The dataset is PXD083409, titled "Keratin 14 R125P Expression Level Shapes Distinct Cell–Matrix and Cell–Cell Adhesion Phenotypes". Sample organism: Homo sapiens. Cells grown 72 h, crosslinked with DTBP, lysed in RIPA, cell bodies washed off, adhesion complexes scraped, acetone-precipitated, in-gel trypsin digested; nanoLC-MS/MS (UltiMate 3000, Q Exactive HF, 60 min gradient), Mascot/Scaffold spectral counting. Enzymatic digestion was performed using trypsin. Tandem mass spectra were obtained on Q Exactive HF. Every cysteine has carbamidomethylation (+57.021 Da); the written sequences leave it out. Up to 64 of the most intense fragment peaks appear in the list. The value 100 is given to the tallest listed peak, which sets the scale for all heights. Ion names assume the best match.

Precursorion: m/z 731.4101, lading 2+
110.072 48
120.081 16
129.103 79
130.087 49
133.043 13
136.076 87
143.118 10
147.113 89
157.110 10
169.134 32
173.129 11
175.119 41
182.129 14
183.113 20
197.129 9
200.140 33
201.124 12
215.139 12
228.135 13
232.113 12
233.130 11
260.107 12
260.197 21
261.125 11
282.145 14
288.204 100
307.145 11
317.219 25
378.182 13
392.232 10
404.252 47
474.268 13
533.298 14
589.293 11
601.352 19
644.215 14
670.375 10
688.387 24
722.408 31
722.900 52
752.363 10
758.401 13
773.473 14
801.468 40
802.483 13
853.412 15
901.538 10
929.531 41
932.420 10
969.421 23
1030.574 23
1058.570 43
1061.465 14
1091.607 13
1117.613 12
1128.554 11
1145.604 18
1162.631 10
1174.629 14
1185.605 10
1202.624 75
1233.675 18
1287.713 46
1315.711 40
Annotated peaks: 147.113 (y1) | 260.197 (y2) | 317.219 (y3) | 404.252 (y4) | 533.298 (y5) | 601.352 (b5) | 688.387 (b6) | 801.468 (b7) | 929.531 (b8) | 1058.570 (b9) | 1145.604 (b10) | 1202.624 (b11) | 1315.711 (b12) | 129.103 (y1-18) | 130.087 (y1-17) | 1174.629 (y11-18) | 1287.713 (y12-18) | 670.375 (b6-18) | 392.232 (b7-18(2+)) | 1185.605 (b11-17) | 773.473 (a7) | 901.538 (a8) | 1030.574 (a9) | 1117.613 (a10) | 722.408 (prec-18(2+)) | 722.900 (prec-17(2+)) | 173.129 (internal TV-28) | 183.113 (internal TV-18) | 197.129 (internal LT-18) | 201.124 (internal TV) | 215.139 (internal LT)
Interpretation: RLTVMSLQESGLK
Chance of being right: 99%
Chemical formula: C62H112N18O20S; Calculated mass: 1460.8021 Da; Precursor error: +2.4 ppm; Intensity explained: 57%; Cleavages seen: 8 of 12; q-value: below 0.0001; Measured neutral mass: 1460.806 Da; Stretches of unproven order: R1-M5